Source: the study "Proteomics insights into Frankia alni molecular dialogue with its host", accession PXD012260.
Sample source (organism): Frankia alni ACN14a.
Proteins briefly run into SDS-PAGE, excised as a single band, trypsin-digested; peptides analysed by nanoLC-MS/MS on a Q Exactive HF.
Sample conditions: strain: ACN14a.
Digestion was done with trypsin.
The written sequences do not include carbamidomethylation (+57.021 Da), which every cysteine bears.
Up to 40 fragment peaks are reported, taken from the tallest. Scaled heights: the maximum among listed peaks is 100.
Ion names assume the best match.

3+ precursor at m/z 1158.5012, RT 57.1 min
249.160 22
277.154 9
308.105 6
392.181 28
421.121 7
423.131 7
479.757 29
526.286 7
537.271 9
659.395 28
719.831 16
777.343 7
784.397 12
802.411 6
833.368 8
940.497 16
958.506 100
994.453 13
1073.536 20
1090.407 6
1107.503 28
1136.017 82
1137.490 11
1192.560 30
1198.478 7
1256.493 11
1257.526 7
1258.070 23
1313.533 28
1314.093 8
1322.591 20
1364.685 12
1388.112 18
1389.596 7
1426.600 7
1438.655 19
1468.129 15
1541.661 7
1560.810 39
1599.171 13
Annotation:
* 659.395 = y(5)
* 958.506 = y(8) +PSD
* 479.757 = y(8)(2+)
* 1073.536 = y(9) +D
* 537.271 = y(9)(2+)
* 1438.655 = y(12) +SYD
* 719.831 = y(12)(2+)
* 777.343 = y(13)(2+) +D
* 994.453 = y(17)(2+)
* 1107.503 = y(19)(2+) +PE
* 1136.017 = y(20)(2+) +G
* 1192.560 = y(21)(2+) +L
* 1258.070 = y(22)(2+) +M
* 1322.591 = y(23)(2+) +E
* 1388.112 = y(24)(2+) +M
* 1468.129 = y(25)(2+) +C
* 1541.661 = y(26)(2+) +F
* 1599.171 = y(27)(2+) +D
* 277.154 = b(2) +IY
* 392.181 = b(3) +D
* 1090.407 = b(8)
* 940.497 = y(8)-18
* 1314.093 = y(23)-17(2+)
* 249.160 = a(2)
* 308.105 = int(FC)
* 421.121 = int(CME)
* 423.131 = int(DFC)
Sequences that fit:
1) IYDFCMEMLGPEGTLYDSYDDPSDSLQRR (prob. 0.99)
Mods: only the fixed ones; Calculated monoisotopic mass: 3472.4898 Da; Share of listed intensity explained: 79%; Cleavages seen: 15 of 28; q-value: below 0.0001; Protein's organism: Frankia alni; Observed mass: 3472.482 Da; Residues whose order the peaks leave open: I1-Y2, P11-E12, G13-Y16, S18-D20, P22-D24, S25-R29